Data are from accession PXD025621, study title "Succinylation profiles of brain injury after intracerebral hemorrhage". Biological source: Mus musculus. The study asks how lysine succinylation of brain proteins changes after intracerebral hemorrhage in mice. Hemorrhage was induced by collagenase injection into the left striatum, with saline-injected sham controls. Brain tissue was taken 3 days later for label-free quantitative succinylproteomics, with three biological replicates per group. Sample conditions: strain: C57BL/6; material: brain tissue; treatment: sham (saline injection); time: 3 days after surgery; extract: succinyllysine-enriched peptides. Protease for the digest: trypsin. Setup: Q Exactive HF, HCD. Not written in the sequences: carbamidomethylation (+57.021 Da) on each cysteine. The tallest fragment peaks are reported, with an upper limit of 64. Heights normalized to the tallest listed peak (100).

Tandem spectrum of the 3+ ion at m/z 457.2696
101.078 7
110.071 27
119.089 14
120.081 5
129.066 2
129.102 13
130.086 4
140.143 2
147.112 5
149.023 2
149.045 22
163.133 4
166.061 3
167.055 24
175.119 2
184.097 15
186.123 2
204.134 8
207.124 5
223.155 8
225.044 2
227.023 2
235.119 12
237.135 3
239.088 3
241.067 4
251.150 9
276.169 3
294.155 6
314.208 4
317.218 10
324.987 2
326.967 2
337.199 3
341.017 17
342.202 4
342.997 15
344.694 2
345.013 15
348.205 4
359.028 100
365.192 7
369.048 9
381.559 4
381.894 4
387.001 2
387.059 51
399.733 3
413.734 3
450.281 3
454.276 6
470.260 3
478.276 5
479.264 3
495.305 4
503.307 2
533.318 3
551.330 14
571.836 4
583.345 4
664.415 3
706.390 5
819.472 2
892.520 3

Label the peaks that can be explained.
ion	m/z
Imm-H	110.071
y(5)+	551.330
y(1)-H2O+	129.102
y(3)+	317.218
y(2)+	204.134
b(4)+	365.192
int GVH	294.155
y(4)+	454.276
y(1)+	147.112
b(6)+	706.390
b(5)+	478.276
y(9)+++ M+1	381.894
y(9)+++	381.559
y(1)-NH3+	130.086
y(9)++	571.836
int LPH	348.205
a(4)+	337.199
y(6)+	664.415
a(5)+	450.281
y(7)+	892.520
y(5)++	276.169
int HIK(+100.02)	479.264
b(2)+	129.066
y(8)++	503.307
b(6)-H2O++	344.694
y(2)-H2O+	186.123
b(7)+	819.472

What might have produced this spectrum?
AGVHIK(+100.02)LPHLGK (almost certain, 99%)